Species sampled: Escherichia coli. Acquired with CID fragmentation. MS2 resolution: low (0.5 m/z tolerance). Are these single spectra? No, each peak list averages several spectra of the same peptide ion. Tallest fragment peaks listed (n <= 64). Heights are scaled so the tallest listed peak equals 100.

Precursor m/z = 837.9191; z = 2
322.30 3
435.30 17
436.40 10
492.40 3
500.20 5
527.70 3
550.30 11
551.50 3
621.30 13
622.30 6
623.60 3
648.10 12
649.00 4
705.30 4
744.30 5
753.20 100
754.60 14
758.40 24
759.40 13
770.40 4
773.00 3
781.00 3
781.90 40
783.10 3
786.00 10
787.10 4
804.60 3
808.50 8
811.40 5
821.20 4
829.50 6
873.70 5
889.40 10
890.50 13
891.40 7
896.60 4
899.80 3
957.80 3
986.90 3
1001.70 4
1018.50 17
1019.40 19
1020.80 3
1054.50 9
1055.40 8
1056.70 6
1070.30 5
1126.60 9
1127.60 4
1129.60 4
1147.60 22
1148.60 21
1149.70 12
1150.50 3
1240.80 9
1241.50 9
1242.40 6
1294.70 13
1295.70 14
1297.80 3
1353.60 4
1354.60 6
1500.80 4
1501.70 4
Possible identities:
1) IGPLFEEMHADLFR (99%)
Molecular formula: C77H115N19O21S; Calculated mass: 1673.8236 Da; Explained intensity: 50%; Backbone bonds with an ion: 11 of 13
Interpreted peaks: 322.30 is y2; 435.30 is y3; 550.30 is y4; 621.30 is y5; 622.30 is y5 13C; 648.10 is y10(2+); 753.20 is y12(2+); 758.40 is y6; 759.40 is y6 13C; 889.40 is y7; 1018.50 is y8; 1054.50 is b9; 1129.60 is y9-H2O; 1147.60 is y9; 1148.60 is y9 13C; 1294.70 is y10; 1353.60 is b12; 1500.80 is b13; 1501.70 is b13 13C